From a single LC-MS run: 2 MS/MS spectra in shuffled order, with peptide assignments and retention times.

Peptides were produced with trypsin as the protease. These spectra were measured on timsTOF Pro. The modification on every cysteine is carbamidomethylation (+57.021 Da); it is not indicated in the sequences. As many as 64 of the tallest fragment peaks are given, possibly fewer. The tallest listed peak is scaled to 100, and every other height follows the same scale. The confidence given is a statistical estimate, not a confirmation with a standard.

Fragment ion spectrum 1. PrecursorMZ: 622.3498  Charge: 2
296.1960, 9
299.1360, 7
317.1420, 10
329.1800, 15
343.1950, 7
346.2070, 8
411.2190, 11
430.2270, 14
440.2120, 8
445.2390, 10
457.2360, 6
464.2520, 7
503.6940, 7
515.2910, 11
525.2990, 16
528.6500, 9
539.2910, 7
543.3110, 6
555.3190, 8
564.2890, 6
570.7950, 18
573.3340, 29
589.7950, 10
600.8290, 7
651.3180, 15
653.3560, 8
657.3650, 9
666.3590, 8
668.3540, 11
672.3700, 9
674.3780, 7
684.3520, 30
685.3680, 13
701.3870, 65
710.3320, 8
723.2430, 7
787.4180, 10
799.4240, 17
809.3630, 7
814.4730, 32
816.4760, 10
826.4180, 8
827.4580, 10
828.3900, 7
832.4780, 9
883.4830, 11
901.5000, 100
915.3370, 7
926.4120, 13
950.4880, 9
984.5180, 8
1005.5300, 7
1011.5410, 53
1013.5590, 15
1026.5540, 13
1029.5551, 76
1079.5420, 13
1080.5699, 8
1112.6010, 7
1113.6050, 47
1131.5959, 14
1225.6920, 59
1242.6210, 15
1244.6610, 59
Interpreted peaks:
ion	m/z
y_8	901.5000
y_9	1029.5551
y_6	701.3870
y_9-18	1011.5410
y_7	814.4730
y_6-17	684.3520
y_5	573.3340
b_7	799.4240
b_5-18	525.2990
y_3-17	329.1800
b_4	430.2270
b_9	1026.5540
y_9(2+)	515.2910
y_8-18	883.4830
int. TQS	317.1420
b_10-17	1080.5699
y_3	346.2070
b_6-18	653.3560
b_3	343.1950
y_10-18	1112.6010
int. QSIQ	457.2360
b_5	543.3110
Match: LTQSIQQVQAK - 99%
RT (min): 22.0

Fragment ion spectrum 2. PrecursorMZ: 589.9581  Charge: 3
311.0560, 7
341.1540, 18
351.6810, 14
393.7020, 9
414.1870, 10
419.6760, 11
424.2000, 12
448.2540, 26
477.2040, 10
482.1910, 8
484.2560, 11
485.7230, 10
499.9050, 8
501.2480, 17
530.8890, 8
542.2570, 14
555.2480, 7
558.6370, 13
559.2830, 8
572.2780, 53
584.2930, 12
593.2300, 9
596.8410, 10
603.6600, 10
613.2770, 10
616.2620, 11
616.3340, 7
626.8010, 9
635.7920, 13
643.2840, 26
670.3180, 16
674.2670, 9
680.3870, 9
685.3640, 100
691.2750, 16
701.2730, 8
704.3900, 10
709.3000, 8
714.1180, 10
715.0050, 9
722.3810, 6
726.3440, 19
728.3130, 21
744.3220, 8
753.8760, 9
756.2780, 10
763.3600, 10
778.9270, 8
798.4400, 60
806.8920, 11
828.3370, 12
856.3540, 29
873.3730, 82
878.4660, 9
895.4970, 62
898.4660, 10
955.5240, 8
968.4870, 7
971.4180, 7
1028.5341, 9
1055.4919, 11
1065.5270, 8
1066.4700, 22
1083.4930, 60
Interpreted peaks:
ion	m/z
y_5	685.3640
b_7	873.3730
y_7	895.4970
y_6	798.4400
b_9	1083.4930
y_4	572.2780
b_7-17	856.3540
y_7(2+)	448.2540
b_5	643.2840
b_9-17	1066.4700
y_3	501.2480
b_9(2+)	542.2570
precursor-17(3+)	584.2930
b_8(2+)	485.7230
b_8-17(2+)	477.2040
y_7-17	878.4660
b_6	744.3220
y_4-17	555.2480
Match: VYHDQTEPLIAYYR - 99%
RT (min): 47.7